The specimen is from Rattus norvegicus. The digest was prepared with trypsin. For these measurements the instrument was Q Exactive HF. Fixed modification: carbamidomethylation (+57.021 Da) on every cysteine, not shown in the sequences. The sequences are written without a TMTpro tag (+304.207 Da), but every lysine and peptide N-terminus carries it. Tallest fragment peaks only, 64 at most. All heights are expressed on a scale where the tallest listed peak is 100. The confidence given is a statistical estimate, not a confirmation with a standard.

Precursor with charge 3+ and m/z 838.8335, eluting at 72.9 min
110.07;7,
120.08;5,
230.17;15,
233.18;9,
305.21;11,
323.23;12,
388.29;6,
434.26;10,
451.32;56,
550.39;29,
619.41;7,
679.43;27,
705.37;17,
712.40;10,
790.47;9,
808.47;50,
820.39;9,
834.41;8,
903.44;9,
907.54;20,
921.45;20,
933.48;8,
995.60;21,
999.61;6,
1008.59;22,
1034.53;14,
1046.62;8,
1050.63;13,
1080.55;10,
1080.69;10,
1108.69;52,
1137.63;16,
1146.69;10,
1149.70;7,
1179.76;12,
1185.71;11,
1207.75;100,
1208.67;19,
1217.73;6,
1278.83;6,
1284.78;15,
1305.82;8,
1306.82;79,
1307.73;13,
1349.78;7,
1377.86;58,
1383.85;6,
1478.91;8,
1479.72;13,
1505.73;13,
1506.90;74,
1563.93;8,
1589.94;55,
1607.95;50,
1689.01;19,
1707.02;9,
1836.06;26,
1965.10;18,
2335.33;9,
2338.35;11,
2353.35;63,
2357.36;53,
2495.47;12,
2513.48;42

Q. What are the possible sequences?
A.
  EKELVVAETVEEVK, 0.99

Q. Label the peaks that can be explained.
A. cleaved tag = 305.21 | b(1)+ = 434.26 | y(1)+ = 451.32 | y(2)+ = 550.39 | y(3)+ = 679.43 | y(4)-H2O+ = 790.47 | y(4)+ = 808.47 | y(5)+ = 907.54 | b(3)+ = 995.60 | y(6)+ = 1008.59 | a(4)+ = 1080.69 | b(4)+ = 1108.69 | y(7)+ = 1137.63 | a(5)+ = 1179.76 | b(5)+ = 1207.75 | y(8)+ = 1208.67 | a(6)+ = 1278.83 | b(6)+ = 1306.82 | y(9)+ = 1307.73 | b(7)+ = 1377.86 | a(8)+ = 1478.91 | b(8)+ = 1506.90 | b(9)-H2O+ = 1589.94 | b(9)+ = 1607.95 | b(10)-H2O+ = 1689.01 | b(10)+ = 1707.02 | b(11)+ = 1836.06 | b(12)+ = 1965.10

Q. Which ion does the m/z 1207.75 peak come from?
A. The identity of the m/z 1207.75 peak is b(5)+: the first 5 residues (EKELV), charge 1+.